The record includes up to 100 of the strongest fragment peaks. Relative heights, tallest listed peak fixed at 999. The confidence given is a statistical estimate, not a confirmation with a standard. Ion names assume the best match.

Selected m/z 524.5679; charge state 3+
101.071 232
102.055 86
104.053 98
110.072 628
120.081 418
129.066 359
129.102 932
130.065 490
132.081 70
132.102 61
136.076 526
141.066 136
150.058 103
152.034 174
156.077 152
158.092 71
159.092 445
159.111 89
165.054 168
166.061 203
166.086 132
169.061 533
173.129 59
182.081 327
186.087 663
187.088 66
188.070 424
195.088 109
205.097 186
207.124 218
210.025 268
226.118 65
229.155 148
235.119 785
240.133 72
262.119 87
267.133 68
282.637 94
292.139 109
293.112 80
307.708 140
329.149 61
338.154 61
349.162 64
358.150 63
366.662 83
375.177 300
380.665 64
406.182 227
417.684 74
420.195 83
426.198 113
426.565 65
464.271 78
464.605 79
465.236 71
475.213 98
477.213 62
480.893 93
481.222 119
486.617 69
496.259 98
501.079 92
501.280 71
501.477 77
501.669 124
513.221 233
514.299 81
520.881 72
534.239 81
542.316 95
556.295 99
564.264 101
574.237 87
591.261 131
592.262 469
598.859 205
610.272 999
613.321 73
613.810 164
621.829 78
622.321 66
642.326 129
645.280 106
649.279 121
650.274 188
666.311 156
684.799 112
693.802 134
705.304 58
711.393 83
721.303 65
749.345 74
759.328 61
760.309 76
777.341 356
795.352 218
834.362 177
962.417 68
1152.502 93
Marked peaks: 205.097 (y1); 262.119 (y2); 513.221 (y5); 610.272 (y6); 795.352 (y8); 1152.502 (y12); 645.280 (y13(2+)); 693.802 (y14(2+)); 186.087 (b2); 420.195 (b4); 477.213 (b5); 534.239 (b6); 591.261 (b7); 777.341 (b8); 834.362 (b9); 417.684 (b9(2+)); 962.417 (b10); 187.088 (y1-H2O); 358.150 (y4-H2O); 721.303 (y7-NH3); 169.061 (b2-NH3); 574.237 (b7-NH3); 759.328 (b8-H2O); 760.309 (b8-NH3); 380.665 (b8-NH3(2+)); 158.092 (a2); 749.345 (a8); 292.139 (internal PHG); 349.162 (internal PHGG); 406.182 (internal PHGGG); 592.262 (internal PHGGGW); 101.071 (immonium Q); 110.072 (immonium H); 159.092 (immonium W)
Proposed peptides: {"GQPHGGGWGQPHGGGW": "firm"}
Theoretical neutral mass: 1570.6814 Da | Bond coverage: 12 of 15 | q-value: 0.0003 | Residues the ladder does not order: G1-Q2, H12-G14

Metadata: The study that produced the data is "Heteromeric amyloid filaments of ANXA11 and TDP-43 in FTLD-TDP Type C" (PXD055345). Sample origin: Homo sapiens. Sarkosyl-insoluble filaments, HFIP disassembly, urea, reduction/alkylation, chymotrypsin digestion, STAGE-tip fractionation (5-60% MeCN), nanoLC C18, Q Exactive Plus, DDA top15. The sample: material: prefrontal cortex, sarkosyl-insoluble filament extract; clinical group: FTLD-TDP type C; extract: sarkosyl-insoluble, chymotrypsin digest; fraction: 3. The digest was prepared with chymotrypsin. Mass spectrometer Q Exactive Plus, fragmentation HCD.